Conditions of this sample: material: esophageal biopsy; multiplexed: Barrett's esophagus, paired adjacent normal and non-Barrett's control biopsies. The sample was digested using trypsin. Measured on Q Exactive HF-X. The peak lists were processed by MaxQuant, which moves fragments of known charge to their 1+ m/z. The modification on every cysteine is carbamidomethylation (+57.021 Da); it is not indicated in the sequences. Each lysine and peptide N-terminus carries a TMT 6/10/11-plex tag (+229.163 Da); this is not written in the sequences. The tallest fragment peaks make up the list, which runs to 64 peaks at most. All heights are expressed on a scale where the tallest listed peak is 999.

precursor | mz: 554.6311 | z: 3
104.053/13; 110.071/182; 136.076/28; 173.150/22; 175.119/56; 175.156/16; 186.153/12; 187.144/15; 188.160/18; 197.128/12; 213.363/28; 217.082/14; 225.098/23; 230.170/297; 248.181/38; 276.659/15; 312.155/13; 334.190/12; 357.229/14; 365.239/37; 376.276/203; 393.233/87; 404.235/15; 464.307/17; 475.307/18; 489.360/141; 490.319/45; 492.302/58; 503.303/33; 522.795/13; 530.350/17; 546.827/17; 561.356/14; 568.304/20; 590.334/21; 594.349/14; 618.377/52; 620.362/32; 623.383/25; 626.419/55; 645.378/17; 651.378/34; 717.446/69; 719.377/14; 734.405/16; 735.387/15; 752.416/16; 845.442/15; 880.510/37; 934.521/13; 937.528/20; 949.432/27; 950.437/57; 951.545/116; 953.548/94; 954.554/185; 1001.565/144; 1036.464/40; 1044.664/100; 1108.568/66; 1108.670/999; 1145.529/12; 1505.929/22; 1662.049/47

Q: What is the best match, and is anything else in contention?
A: SSVSEDDSHLK
Match probability: 99%
Runners-up: n/a

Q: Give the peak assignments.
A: immonium H (110.07) | cleaved tag (230.17) | y(4) 2+ (357.23) | y(1) (376.28) | b(2) (404.24) | a(3) (475.31) | y(2) (489.36) | b(3) (503.30) | b(4) (590.33) | y(3) (626.42) | b(5) (719.38) | b(7) (949.43) | b(8) (1036.46)

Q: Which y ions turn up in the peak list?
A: y1, y2, y3 and y4.